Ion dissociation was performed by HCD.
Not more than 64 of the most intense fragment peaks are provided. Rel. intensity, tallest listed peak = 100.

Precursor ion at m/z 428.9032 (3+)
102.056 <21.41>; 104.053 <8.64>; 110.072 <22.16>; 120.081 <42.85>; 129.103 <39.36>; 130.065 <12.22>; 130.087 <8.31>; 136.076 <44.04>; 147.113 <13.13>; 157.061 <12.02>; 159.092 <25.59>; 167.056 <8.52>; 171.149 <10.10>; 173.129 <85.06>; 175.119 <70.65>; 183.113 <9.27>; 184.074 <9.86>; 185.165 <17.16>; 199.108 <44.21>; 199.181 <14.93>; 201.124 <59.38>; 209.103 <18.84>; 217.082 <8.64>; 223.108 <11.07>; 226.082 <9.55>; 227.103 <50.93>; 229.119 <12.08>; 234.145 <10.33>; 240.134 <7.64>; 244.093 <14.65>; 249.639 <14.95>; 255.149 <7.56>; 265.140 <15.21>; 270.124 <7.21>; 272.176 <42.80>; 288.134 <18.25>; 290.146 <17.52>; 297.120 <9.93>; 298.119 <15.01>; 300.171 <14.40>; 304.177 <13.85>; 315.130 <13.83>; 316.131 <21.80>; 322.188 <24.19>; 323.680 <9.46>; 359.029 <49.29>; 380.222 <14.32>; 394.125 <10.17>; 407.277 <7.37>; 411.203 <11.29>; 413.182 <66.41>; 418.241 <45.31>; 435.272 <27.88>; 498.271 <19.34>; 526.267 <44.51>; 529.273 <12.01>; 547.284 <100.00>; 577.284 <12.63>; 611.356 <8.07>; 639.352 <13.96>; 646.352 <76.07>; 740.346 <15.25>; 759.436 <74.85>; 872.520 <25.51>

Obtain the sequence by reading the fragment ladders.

Precursor m/z = 428.9032, charge = 3+, neutral mass = 1283.688 Da.

The y-ion series, read from the C-terminus, with a start of 19.018 (water plus a proton):
y1 175.119: +156.101 = R
y2 290.146: +115.027 = D
y3 418.241: +128.095 = K
y4 547.284: +129.043 = E
y5 646.352: +99.068 = V
y6 759.436: +113.084 = L/I
y7 872.520: +113.084 = L/I
Subtract the last y ion from the whole peptide (MH+): 412.18 = an unresolved gap

b-ion ladder, read starting at the N-terminus, from a single proton (1.007):
b2 227.103: +226.096 = a gap that fits E + P (order open)
b3 413.182: +186.079 = W
b4 526.267: +113.085 = L/I
b5 639.352: +113.085 = L/I

Partial sequence: <226.096>WLLVEKDR. Mass does not tell L from I, so L stands for either.

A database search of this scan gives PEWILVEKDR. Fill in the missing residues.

Gap 226.096 -> PE (226.095)
Calculated mass 1283.687 Da; observed 1283.688 Da.

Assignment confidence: high
Ion assignments: y1 (175.119), y2 (290.146), y3 (418.241), y4 (547.284), y5 (646.352), y5(2+) (323.680), y6 (759.436), y6(2+) (380.222), y7 (872.520), b2 (227.103), b3 (413.182), b4 (526.267), b5 (639.352), y4-H2O (529.273), y4-H2O(2+) (265.140), a2 (199.108), a4 (498.271), a5 (611.356), internal VE-CO (201.124), internal VE (229.119), internal WI-CO (272.176), internal EW-CO (288.134), internal EW-H2O (298.119), internal WI (300.171), internal EW (316.131), imm. E (102.056), imm. W (159.092)